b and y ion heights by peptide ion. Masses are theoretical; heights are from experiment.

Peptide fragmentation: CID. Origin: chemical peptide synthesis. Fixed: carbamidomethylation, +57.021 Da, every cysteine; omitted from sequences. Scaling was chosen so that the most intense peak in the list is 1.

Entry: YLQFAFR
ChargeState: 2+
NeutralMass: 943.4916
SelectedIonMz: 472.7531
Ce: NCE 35
m/z	Height	annotation
175.119	0.022	y1
277.155	0.346	b2
322.187	0.100	y2
334.679	0.118	y5++
391.221	0.022	y6++
393.224	0.132	y3
405.213	0.225	b3
540.293	0.531	y4
552.282	0.059	b4
623.319	0.050	b5
668.352	1.000	y5
770.387	0.023	b6
781.436	0.032	y6
//

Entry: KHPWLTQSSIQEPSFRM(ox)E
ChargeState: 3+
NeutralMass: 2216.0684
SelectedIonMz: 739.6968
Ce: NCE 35
m/z	Height	annotation
226.102	0.001	y3++
266.161	0.016	b2
295.096	0.006	y2
363.214	0.002	b3
382.216	0.005	b6++
391.679	0.093	y6++
446.245	0.012	b7++
451.197	0.035	y3
456.200	0.009	y7++
489.761	0.015	b8++
520.229	0.033	y8++
533.277	0.029	b9++
549.293	0.021	b4
576.771	0.022	y9++
589.819	0.127	b10++
598.265	0.037	y4
620.287	0.007	y10++
653.849	0.273	b11++
662.377	0.043	b5
663.803	0.024	y11++
685.297	0.040	y5
718.370	1.000	b12++
727.833	0.044	y12++
763.425	0.013	b6
766.896	0.025	b13++
778.357	0.030	y13++
782.350	0.526	y6
810.412	0.022	b14++
834.898	0.026	y14++
883.947	0.053	b15++
891.484	0.017	b7
911.393	0.159	y7
927.938	0.008	y15++
961.997	0.026	b16++
976.465	0.155	y16++
978.516	0.026	b8
1035.515	0.055	b17++
1039.451	0.128	y8
1044.994	0.012	y17++
1065.548	0.024	b9
1152.535	0.015	y9
1178.632	0.048	b10
1239.567	0.005	y10
1306.690	0.017	b11
1326.599	0.006	y11
1435.733	0.030	b12
1555.706	0.001	y13
1668.790	0.001	y14
1854.869	0.001	y15
//

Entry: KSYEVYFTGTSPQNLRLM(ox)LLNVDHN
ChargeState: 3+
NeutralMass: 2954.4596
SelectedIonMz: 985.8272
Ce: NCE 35
m/z	Height	annotation
304.158	0.002	b5++
356.175	0.003	y6++
379.198	0.019	b3
385.147	0.081	y3
459.224	0.009	b7++
484.215	0.040	y4
486.234	0.005	y8++
508.240	0.056	b4
538.258	0.009	b9++
588.782	0.009	b10++
598.258	0.103	y5
607.309	0.203	b5
620.827	0.023	y10++
632.298	0.005	b11++
677.369	0.016	y11++
711.342	0.075	y6
734.390	0.048	y12++
770.372	0.226	b6
798.420	0.020	y13++
824.426	0.068	y7
846.946	0.162	y14++
858.417	0.106	b15++
890.462	0.218	y15++
917.440	0.256	b7
936.468	0.136	b16++
940.986	0.122	y16++
969.497	0.431	y17++
971.461	0.064	y8
993.010	0.020	b17++
1018.488	0.210	b8
1020.021	0.336	y18++
1066.528	0.064	b18++
1075.510	0.091	b9
1084.546	0.228	y9
1093.555	0.654	y19++
1123.070	0.091	b19++
1175.086	1.000	y20++
1176.557	0.550	b10
1179.612	0.188	b20++
1224.621	0.344	y21++
1236.633	0.156	b21++
1240.647	0.044	y10
1263.589	0.136	b11
1286.167	0.262	b22++
1289.142	0.055	y22++
1343.681	0.655	b23++
1353.731	0.032	y11
1360.642	0.016	b12
1370.674	0.175	y23++
1414.190	0.468	y24++
1467.774	0.010	y12
1488.701	0.012	b13
1595.832	0.005	y13
1602.743	0.011	b14
1692.885	0.025	y14
1715.828	0.013	b15
1779.917	0.007	y15
1871.929	0.001	b16
1880.965	0.002	y16
1937.986	0.003	y17
1985.013	0.002	b17
//

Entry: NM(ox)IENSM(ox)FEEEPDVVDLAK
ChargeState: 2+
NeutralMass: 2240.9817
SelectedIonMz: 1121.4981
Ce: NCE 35
m/z	Height	annotation
331.234	0.016	y3
375.170	0.046	b3
446.261	0.137	y4
493.264	0.004	y9++
504.212	0.070	b4
545.329	0.104	y5
618.255	0.039	b5
622.306	0.001	y11++
644.398	0.104	y6
695.840	0.001	y12++
705.287	0.039	b6
759.425	0.052	y7
769.358	0.011	y13++
812.874	0.004	y14++
852.323	0.041	b7
856.477	1.000	y8
934.417	0.016	y16++
985.520	0.354	y9
990.959	0.084	y17++
999.391	0.036	b8
1064.477	0.041	y18++
1114.563	0.014	y10
1128.434	0.012	b9
1243.605	0.186	y11
1257.476	0.133	b10
1386.519	0.357	b11
1390.674	0.215	y12
1483.572	0.006	b12
1537.709	0.101	y13
1598.599	0.028	b13
1624.741	0.120	y14
1697.667	0.064	b14
1738.784	0.126	y15
1796.735	0.079	b15
1867.827	0.083	y16
1911.762	0.032	b16
1980.911	0.028	y17
//

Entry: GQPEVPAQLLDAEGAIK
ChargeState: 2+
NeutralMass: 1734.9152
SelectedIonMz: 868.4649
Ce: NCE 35
m/z	Height	annotation
260.197	0.001	y2
283.140	0.001	b3
331.234	0.001	y3
388.255	0.008	y4
412.183	0.008	b4
465.269	0.001	y9++
511.251	0.098	b5
517.298	0.005	y5
529.298	0.001	y10++
588.335	0.017	y6
608.304	0.002	b6
613.343	0.010	y12++
662.877	0.016	y13++
679.341	0.003	b7
703.362	0.019	y7
727.398	0.001	y14++
775.925	1.000	y15++
807.400	0.009	b8
816.446	0.022	y8
839.954	0.004	y16++
920.484	0.010	b9
929.530	0.020	y9
1033.568	0.012	b10
1057.589	0.011	y10
1128.626	0.008	y11
1148.595	0.010	b11
1219.632	0.004	b12
1225.679	0.492	y12
1324.747	0.033	y13
1348.674	0.006	b13
1405.696	0.004	b14
1453.790	0.004	y14
1476.733	0.004	b15
1550.842	0.036	y15
1589.817	0.007	b16
//

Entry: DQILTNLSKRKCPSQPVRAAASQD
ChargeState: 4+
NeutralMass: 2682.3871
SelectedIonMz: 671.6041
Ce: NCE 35
m/z	Height	annotation
244.093	0.200	b2
262.103	0.027	y2
349.135	0.031	y3
357.177	0.080	b3
390.559	0.003	b10+++
409.212	0.005	y8++
420.173	0.013	y4
433.258	0.002	b11+++
457.738	0.043	y9++
470.261	0.028	b4
486.601	0.006	b12+++
491.210	0.019	y5
505.584	0.004	y14+++
507.285	0.005	b9++
518.952	0.003	b13+++
557.618	0.010	y15+++
562.247	0.027	y6
565.283	0.005	y11++
571.309	0.024	b5
600.316	0.022	y16+++
623.000	0.028	b16+++
649.383	0.027	b11++
685.352	0.008	b6
693.825	0.008	y13++
705.036	0.026	y19+++
718.348	0.021	y7
729.398	0.008	b12++
731.736	0.002	b19+++
738.718	0.129	y20+++
755.415	0.072	b20+++
798.436	0.023	b7
808.104	1.000	b22+++
814.108	0.478	y22+++
821.441	0.021	b14++
856.794	0.024	y23+++
885.468	0.108	b8
885.470	0.108	b15++
914.469	0.078	y9
943.487	0.004	y17++
983.531	0.003	b17++
1013.563	0.004	b9
1042.528	0.007	y10
1061.581	0.001	b18++
1107.574	0.002	y20++
1129.560	0.001	y11
1132.618	0.001	b20++
1211.653	0.001	b22++
1226.612	0.001	y12
1297.759	0.001	b11
//